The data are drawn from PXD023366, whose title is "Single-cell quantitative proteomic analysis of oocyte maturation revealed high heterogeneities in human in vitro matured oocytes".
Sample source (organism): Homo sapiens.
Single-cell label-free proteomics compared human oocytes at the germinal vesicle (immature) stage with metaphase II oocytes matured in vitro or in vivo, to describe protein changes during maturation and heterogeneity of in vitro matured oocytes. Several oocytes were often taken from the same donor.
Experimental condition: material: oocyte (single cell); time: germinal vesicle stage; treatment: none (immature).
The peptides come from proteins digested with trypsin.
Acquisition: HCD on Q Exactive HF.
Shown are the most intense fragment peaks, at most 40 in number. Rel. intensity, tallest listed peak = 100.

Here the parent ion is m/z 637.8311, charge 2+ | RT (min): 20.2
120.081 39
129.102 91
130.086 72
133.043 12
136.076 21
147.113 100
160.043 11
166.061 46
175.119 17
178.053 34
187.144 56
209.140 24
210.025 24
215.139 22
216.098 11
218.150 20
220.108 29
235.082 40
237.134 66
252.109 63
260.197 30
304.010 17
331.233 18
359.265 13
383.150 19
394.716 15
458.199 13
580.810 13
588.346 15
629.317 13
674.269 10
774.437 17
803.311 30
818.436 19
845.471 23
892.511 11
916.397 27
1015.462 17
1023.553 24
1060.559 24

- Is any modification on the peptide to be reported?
  No reportable modification.

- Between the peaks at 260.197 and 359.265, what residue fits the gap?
  The residue mass of valine (V) is 99.068, which matches the gap of 99.068.

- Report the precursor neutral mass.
  Subtract 1.00728 from the m/z and multiply the result by 2: 1273.648 Da.

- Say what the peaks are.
  147.113 [y1 +K], 260.197 [y2 +I], 359.265 [y3 +V], 892.511 [y7], 1023.553 [y8 +M], 580.810 [y9²⁺ +H], 252.109 [b2 +NH], 383.150 [b3 +M], 674.269 [b5 +QY], 803.311 [b6 +E], 916.397 [b7 +I], 1015.462 [b8 +V], 129.102 [y1-H2O], 130.086 [y1-NH3], 235.082 [b2-NH3], 629.317 [precursor-NH3²⁺], 136.076 [imm. Y]

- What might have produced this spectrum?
  NHMQYEIVIK
Match confidence: high

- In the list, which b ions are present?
  b2, b3, b5, b6, b7 and b8.

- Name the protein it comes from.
  Inter-alpha-trypsin inhibitor heavy chain H1 (ITIH1, P19827), residues 171 to 180.

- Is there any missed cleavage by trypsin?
  No, none.